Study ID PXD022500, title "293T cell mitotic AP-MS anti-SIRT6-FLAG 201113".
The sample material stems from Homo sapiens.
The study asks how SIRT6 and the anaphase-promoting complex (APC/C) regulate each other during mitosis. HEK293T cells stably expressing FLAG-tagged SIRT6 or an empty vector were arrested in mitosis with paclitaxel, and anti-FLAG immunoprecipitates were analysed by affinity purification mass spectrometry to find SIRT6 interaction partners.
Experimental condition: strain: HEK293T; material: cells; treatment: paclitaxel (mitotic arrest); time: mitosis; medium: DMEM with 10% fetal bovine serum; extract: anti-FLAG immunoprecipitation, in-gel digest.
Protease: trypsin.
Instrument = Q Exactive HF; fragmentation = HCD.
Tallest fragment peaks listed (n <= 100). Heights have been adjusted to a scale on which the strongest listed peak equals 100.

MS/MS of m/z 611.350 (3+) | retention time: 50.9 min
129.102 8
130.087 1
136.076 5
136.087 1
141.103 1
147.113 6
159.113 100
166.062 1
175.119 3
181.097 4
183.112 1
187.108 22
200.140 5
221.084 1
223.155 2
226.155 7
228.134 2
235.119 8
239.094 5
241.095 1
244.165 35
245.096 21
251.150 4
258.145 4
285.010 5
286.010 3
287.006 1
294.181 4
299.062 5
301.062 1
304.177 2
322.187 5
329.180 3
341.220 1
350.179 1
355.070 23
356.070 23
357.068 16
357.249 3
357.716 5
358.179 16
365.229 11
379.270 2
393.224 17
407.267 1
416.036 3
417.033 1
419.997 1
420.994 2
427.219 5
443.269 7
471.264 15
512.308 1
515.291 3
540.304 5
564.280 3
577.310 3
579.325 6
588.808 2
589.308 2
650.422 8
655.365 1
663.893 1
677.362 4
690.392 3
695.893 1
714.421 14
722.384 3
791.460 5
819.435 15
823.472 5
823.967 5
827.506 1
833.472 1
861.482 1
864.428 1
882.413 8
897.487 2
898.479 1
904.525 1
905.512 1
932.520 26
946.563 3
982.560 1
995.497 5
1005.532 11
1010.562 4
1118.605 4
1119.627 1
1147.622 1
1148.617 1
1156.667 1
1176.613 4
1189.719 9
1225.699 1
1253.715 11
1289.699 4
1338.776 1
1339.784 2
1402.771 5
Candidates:
* SVAAIHPSLEIPM[Oxidation]LIPK	0.99
Monoisotopic mass: 1831.0277 Da
Share of listed intensity explained: 52%
Protein match: Phosphoribosyl pyrophosphate synthase-associated protein 2 (PRPSAP2, O60256)
Residues: 233-249
Stretches of unproven order: S1-V2, S8-E10, P12-L14
Identified fragments: 129.102 [y1-H2O]; 130.087 [y1-NH3]; 147.113 [y1]; 159.113 [a2]; 187.108 [b2]; 226.155 [y2-H2O]; 244.165 [y2]; 258.145 [b3]; 322.187 [internal AIH]; 329.180 [b4]; 357.249 [y3]; 357.716 [y6 2+]; 358.179 [internal IPM[Oxidation]]; 393.224 [internal AAIH]; 427.219 [internal PSLE]; 471.264 [internal IPM[Oxidation]L]; 540.304 [internal PSLEI]; 579.325 [b6]; 650.422 [y6-CH4SO]; 663.893 [y12-CH4SO 2+]; 695.893 [y12 2+]; 714.421 [y6]; 823.472 [y15 2+]; 823.967 [y15 2+ 13C]; 827.506 [y7]; 1005.532 [b10]; 1156.667 [y10]; 1189.719 [y11-CH4SO]; 1253.715 [y11]